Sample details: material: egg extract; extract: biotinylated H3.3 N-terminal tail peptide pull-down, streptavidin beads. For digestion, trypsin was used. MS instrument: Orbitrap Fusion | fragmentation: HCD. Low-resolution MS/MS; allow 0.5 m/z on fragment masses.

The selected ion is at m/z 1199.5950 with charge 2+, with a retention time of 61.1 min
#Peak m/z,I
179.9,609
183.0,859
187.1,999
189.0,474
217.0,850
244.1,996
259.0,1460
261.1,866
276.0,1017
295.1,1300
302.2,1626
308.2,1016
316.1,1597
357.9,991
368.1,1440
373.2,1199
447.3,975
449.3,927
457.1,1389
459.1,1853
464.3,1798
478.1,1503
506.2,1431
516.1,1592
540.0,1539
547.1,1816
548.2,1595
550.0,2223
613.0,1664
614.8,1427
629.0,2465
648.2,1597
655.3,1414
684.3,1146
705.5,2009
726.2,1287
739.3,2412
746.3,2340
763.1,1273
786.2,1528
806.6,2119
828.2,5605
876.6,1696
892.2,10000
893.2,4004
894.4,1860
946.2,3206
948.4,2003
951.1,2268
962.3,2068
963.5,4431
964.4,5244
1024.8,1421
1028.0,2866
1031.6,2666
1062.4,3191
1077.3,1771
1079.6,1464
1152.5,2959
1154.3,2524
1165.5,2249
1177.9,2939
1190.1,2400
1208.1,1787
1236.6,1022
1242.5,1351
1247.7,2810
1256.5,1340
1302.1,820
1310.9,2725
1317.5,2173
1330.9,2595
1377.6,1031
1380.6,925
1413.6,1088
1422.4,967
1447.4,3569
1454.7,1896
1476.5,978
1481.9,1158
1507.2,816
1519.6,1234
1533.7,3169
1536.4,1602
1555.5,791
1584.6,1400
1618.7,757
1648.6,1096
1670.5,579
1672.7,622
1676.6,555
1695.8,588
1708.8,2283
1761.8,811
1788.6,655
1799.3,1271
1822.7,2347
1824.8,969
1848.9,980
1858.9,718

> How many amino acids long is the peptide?
24 amino acid residues.

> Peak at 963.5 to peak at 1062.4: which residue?
They sit 98.9 apart, and that matches valine (V) (residue mass 99.1).

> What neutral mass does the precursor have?
A neutral mass of 2397.175 Da follows from (m/z − 1.00728) × 2.

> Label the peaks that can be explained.
259.0 → y2-17
261.1 → b2
276.0 → y2
449.3 → a4
459.1 → b4-18
547.1 → y5
648.2 → y6
746.3 → b7-18
892.2 → y8
893.2 → y8 13C
963.5 → y9
1062.4 → y10
1247.7 → y13
1476.5 → y15
1533.7 → y16
1822.7 → y19

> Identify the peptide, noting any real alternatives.
1. FLSEVSTTGTQGGAVAPM(+15.99)TGTIEK - confident, 99%

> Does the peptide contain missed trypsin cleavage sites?
None were missed.